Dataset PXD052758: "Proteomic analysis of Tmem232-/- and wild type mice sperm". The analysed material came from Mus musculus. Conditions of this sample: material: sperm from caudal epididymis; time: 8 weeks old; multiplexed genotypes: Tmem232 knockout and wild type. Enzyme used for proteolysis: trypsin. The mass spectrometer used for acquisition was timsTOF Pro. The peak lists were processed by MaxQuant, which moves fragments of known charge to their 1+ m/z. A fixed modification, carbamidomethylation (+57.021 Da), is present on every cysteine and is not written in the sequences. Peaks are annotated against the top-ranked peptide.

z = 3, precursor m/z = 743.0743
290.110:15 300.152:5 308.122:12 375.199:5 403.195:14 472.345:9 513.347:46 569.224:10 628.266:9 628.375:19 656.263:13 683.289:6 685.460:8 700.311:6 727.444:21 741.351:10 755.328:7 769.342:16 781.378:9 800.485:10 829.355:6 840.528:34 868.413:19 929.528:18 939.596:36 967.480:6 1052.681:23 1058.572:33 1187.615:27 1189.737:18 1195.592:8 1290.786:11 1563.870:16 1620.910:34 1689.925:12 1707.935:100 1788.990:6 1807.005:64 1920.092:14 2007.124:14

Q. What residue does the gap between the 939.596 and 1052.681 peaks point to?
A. The gap comes to 113.085. The residue that fits is leucine or isoleucine (L/I), residue mass 113.084.

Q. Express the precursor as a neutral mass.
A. Mass (neutral) 2226.201 Da, computed as (m/z − 1.00728) × 3.

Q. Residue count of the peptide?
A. 21 residues in total.

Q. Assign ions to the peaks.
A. 513.347 y4; 628.375 y5; 727.444 y6; 840.528 y7; 939.596 y8; 1052.681 y9; 1189.737 y10; 1290.786 y11; 1563.870 y14; 1620.910 y15; 1707.935 y16; 1807.005 y17; 1920.092 y18; 2007.124 y19; 308.122 b3; 1689.925 y16-H2O; 1788.990 y17-H2O; 290.110 b3-H2O; 403.195 b4-H2O

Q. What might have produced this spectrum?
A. GYSLVSGGTDTHLVLVDLRPK, probability 99%

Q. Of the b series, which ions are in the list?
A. b3.

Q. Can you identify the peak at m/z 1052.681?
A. That's y9 at m/z 1052.681, in other words the last 9 residues (LVLVDLRPK), charge 1+.